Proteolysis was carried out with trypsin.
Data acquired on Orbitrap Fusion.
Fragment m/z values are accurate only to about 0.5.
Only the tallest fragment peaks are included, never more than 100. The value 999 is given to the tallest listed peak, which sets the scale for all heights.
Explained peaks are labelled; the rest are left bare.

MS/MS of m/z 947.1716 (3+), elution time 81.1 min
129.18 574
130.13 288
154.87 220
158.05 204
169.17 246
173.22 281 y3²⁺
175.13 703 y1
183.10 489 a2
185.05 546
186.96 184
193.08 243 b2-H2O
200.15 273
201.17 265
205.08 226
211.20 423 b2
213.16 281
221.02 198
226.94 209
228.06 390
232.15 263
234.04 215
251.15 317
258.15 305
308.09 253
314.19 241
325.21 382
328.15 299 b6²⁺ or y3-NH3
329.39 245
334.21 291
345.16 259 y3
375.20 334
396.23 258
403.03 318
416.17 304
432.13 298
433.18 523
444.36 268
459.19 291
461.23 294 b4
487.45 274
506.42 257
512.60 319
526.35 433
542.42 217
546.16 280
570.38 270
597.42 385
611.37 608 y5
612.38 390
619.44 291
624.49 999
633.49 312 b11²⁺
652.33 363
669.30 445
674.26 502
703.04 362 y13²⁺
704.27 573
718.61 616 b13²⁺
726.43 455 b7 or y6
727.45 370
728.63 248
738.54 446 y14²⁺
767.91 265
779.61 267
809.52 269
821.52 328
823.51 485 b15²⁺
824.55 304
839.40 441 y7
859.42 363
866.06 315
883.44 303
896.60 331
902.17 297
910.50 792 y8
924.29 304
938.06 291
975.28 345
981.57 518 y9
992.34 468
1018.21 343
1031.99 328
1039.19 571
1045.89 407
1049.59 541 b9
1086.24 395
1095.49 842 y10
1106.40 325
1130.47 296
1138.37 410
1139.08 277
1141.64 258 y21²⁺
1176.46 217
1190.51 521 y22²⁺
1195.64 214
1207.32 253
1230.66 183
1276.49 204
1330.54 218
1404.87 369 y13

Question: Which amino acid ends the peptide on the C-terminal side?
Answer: Arginine, R.

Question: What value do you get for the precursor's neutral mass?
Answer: M = (m/z − 1.00728) × 3 = 2838.493 Da.

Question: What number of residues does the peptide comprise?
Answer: It contains 26 residues.

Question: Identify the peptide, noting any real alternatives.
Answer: LPLHPPAHWDTVAPLVNAAIDHEAVR [99%]

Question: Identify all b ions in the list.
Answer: b2, b4, b9, b11, b13 and b15.